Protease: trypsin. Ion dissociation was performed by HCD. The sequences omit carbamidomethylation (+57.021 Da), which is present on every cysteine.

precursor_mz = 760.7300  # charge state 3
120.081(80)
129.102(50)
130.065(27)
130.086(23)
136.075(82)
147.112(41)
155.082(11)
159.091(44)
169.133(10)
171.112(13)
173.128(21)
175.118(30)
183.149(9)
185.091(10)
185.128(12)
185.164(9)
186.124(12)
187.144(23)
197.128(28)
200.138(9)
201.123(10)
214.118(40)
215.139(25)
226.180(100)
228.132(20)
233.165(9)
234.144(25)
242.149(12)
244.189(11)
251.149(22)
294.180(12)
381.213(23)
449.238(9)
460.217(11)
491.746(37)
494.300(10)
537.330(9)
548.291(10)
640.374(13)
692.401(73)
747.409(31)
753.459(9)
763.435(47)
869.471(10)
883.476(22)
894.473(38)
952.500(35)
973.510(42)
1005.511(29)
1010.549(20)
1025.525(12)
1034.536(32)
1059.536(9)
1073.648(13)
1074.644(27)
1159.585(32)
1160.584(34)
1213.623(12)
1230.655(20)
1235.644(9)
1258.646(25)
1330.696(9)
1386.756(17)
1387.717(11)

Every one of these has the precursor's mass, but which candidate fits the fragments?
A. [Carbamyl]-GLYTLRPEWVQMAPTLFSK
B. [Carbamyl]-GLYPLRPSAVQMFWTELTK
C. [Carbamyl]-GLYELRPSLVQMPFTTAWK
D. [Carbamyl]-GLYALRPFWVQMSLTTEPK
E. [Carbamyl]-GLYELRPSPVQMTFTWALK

Answer: A, [Carbamyl]-GLYTLRPEWVQMAPTLFSK. The matched b and y ions number 13 for A, 3 for B, 3 for C, 4 for D and 3 for E.

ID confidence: confident
Ion assignments: y1 at 147.112, y2 at 234.144, y3 at 381.213, y4 at 494.300, y6 at 692.401, y7 at 763.435, y8 at 894.473, y16^2+ at 952.500, b2 at 214.118, b6 at 747.409, b8 at 973.510, b9 at 1159.585, b10 at 1258.646, y1-H2O at 129.102, y1-NH3 at 130.086, y9-NH3 at 1005.511, y17-NH3^2+ at 1025.525, b4-H2O at 460.217, a2 at 186.124, a10 at 1230.655, internal TL-CO at 187.144, internal TL-H2O at 197.128, internal VQ-CO at 200.138, internal TL at 215.139, internal VQ at 228.132, internal TLFS at 449.238, immonium F at 120.081, immonium Y at 136.075, immonium W at 159.091, b9 isotope at 1160.584